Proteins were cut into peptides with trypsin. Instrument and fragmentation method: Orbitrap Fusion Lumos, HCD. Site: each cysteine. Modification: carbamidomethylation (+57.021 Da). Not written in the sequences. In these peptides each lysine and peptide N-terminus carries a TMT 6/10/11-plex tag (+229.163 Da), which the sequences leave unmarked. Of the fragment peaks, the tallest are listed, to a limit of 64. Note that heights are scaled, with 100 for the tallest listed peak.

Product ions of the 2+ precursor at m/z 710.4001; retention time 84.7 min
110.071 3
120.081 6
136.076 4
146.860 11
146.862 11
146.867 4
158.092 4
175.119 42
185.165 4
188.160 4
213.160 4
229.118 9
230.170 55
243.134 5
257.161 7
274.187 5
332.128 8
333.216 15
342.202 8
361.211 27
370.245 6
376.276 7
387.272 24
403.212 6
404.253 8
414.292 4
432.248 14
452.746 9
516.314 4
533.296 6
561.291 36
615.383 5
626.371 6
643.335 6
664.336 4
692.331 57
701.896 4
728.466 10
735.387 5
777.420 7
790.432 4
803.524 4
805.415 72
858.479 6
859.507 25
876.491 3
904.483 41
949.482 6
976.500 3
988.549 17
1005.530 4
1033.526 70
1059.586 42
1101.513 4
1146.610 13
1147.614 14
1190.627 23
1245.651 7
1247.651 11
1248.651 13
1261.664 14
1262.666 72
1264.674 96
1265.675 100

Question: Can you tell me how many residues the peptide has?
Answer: It contains 10 residues.

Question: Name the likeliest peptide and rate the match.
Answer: MAEMLVELVR
Match confidence: 99%
Other candidates: none found

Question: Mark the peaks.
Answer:
158.092: y1-NH3
175.119: y1
185.165: internal-LV-CO
213.160: internal-LV
229.118: internal-VE
230.170: intact tag
243.134: internal-EL
257.161: y2-NH3
274.187: y2
332.128: internal-AEM
333.216: a1
342.202: internal-LVE
361.211: b1
370.245: y3-NH3
387.272: y3
404.253: a2
432.248: b2
516.314: y4
533.296: a3
561.291: b3
615.383: y5
664.336: a4
692.331: b4
728.466: y6
777.420: a5
805.415: b5
859.507: y7
876.491: a6
904.483: b6
988.549: y8
1005.530: a7
1033.526: b7
1059.586: y9
1146.610: b8
1147.614: b8 M+1